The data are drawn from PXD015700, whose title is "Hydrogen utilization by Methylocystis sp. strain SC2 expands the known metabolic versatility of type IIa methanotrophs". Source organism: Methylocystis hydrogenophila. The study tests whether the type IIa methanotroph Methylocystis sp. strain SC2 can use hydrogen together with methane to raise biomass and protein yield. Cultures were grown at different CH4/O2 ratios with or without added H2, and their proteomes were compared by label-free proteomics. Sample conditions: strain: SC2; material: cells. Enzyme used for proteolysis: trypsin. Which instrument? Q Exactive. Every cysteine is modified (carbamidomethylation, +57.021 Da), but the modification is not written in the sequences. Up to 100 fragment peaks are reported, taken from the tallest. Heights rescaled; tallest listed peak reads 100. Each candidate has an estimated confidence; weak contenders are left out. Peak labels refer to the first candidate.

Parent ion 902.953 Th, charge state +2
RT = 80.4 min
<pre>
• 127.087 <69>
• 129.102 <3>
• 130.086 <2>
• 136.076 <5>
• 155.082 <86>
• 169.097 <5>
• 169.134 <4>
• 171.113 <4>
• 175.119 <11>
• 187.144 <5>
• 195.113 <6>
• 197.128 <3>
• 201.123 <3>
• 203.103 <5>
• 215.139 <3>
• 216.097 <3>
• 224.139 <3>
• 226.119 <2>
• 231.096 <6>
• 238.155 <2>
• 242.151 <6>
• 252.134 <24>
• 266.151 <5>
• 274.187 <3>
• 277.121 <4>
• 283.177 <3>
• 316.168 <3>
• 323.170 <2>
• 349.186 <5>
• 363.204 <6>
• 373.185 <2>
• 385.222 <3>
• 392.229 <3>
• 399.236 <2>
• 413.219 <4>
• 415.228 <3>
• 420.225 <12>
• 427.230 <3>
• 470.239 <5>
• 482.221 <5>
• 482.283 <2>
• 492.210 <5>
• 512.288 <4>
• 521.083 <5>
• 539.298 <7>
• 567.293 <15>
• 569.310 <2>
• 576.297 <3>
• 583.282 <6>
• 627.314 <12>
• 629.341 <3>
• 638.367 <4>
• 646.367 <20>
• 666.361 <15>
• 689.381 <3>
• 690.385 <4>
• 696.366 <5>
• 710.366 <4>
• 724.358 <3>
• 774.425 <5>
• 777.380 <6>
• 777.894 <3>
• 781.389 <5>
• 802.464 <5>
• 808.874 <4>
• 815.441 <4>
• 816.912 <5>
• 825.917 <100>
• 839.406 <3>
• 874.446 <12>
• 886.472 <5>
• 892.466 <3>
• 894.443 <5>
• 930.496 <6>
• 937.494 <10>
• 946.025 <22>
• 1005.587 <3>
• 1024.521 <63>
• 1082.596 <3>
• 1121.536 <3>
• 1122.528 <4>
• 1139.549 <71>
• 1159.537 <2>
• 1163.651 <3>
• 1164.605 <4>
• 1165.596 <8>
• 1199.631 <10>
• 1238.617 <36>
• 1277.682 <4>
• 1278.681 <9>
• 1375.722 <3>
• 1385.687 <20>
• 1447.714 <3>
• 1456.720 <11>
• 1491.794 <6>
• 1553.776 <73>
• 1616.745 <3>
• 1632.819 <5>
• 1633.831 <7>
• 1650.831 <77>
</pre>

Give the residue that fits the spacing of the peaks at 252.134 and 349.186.
The gap amounts to 97.052; the matching residue is proline (P) at residue mass 97.053.

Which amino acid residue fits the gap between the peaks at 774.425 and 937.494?
The gap is 163.069, which matches tyrosine (Y), residue mass 163.063.

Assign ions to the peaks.
y1 (175.119), y2 (274.187), y5 (646.367), y6 (774.425), y7 (937.494), y8 (1024.521), y9 (1139.549), y10 (1238.617), y11 (1385.687), y12 (1456.720), y13 (1553.776), y14 (1650.831), y14 2+ (825.917), y15 2+ (874.446), b2 (155.082), b3 (252.134), b4 (349.186), b5 (420.225), b6 (567.293), b7 (666.361), b8 (781.389), b11 (1159.537), y3-NH3 (385.222), y5-NH3 (629.341), y9-H2O (1121.536), y9-NH3 (1122.528), y14-H2O (1632.819), y14-H2O 2+ (816.912), a2 (127.087), a3 (224.139), a5 (392.229), a6 (539.298), a7 (638.367), parent-NH3 2+ (894.443), internal PA (169.097), internal PP (195.113), internal QP (226.119), internal PPA (266.151), internal PAF (316.168), internal PPPA (363.204), internal QPF (373.185), internal PPAF (413.219), internal PPAFV (512.288), internal PPAFVD (627.314), Y immonium (136.076), y14-H2O M+1 (1633.831)

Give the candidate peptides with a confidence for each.
GPPPAFVDSYQPFQVR (near certain, 99%)

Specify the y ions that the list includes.
y1, y2, y5, y6, y7, y8, y9, y10, y11, y12, y13, y14 and y15.

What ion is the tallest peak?
The peak at m/z 825.917 is the ion y14 2+, which here means the last 14 residues (PPAFVDSYQPFQVR), charge 2+.

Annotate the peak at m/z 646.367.
The m/z 646.367 peak is y5, meaning the last 5 residues (PFQVR), charge 1+.